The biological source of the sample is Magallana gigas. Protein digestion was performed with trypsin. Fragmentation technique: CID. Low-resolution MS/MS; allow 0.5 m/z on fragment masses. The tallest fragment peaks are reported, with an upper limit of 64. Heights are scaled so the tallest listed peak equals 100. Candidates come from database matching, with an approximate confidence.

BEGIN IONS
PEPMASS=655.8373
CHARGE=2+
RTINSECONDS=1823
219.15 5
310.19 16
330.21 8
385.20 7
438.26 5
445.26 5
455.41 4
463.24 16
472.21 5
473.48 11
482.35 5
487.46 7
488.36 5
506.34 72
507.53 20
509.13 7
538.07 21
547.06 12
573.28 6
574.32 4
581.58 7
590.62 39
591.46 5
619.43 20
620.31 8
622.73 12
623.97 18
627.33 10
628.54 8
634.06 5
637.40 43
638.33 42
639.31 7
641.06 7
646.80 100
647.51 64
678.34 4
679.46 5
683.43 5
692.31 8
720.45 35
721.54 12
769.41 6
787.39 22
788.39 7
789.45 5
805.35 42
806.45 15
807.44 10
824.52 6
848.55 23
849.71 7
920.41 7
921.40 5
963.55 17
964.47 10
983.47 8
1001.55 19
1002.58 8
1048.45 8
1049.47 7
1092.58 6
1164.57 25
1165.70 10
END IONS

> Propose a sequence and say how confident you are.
{"MSEDKTIPVYK": 0.99}

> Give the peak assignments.
y2 +YK (310.19), y4 +PV (506.34), y5 +I (619.43), y6 +T (720.45), y7 +K (848.55), y8 +D (963.55), y8(2+) (482.35), y9 +E (1092.58), y9(2+) (547.06), y10(2+) +S (590.62), b2 +MS (219.15), b4 +ED (463.24), b6 +KT (692.31), b7 +I (805.35), b9 +PV (1001.55), b10 +Y (1164.57), y8-H2O(2+) (473.48), b3-H2O (330.21), b4-H2O (445.26), b5-H2O (573.28), b7-H2O (787.39), b9-H2O (983.47), precursor-H2O(2+) (646.80), y4 isotope (507.53), y5 isotope (620.31), y6 isotope (721.54), b7 isotope (806.45), y7 isotope (849.71), y8 isotope (964.47), b9 isotope (1002.58), b10 isotope (1165.70)

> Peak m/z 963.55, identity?
That peak, m/z 963.55, is y8: the last 8 residues (DKTIPVYK), charge 1+.

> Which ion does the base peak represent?
The annotation at m/z 646.80 is precursor-H2O(2+), which stands for the whole peptide after loss of water.

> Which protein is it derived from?
Sushi, von Willebrand factor type A, EGF and pentraxin domain-containing protein 1 (A0A8W8JQB4), residues 117 to 127; it is shared, with other genes numbering 2.

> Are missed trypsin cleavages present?
The missed-cleavage count is 1, with no cut after K5.